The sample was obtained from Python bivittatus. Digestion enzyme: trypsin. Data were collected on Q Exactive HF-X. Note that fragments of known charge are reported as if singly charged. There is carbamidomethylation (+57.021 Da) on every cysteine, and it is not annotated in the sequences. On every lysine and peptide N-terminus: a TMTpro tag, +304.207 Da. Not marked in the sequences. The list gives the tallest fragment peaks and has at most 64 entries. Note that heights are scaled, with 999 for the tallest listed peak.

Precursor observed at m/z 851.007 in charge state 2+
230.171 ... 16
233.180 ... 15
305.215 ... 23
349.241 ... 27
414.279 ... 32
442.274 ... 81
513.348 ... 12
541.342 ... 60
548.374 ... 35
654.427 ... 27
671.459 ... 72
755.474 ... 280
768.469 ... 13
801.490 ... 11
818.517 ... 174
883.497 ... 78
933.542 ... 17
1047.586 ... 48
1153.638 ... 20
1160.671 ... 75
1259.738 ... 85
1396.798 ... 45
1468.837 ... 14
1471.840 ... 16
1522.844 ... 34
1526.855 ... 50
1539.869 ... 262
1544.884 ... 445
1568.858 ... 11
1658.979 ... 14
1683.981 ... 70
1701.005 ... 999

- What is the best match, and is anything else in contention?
  HVINDGGRPK
ID confidence: 0.99

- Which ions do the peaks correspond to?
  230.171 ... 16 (unassigned)
233.180 ... 15 (unassigned)
305.215 ... 23 (tag ion)
349.241 ... 27 (unassigned)
414.279 ... 32 (a1)
442.274 ... 81 (b1)
513.348 ... 12 (a2)
541.342 ... 60 (b2)
548.374 ... 35 (y2)
654.427 ... 27 (b3)
671.459 ... 72 (unassigned)
755.474 ... 280 (unassigned)
768.469 ... 13 (b4)
801.490 ... 11 (y5-NH3)
818.517 ... 174 (y5)
883.497 ... 78 (b5)
933.542 ... 17 (y6)
1047.586 ... 48 (y7)
1153.638 ... 20 (b8)
1160.671 ... 75 (y8)
1259.738 ... 85 (y9)
1396.798 ... 45 (unassigned)
1468.837 ... 14 (unassigned)
1471.840 ... 16 (unassigned)
1522.844 ... 34 (unassigned)
1526.855 ... 50 (unassigned)
1539.869 ... 262 (unassigned)
1544.884 ... 445 (unassigned)
1568.858 ... 11 (unassigned)
1658.979 ... 14 (unassigned)
1683.981 ... 70 (unassigned)
1701.005 ... 999 (prec)

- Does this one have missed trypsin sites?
  Count: 0.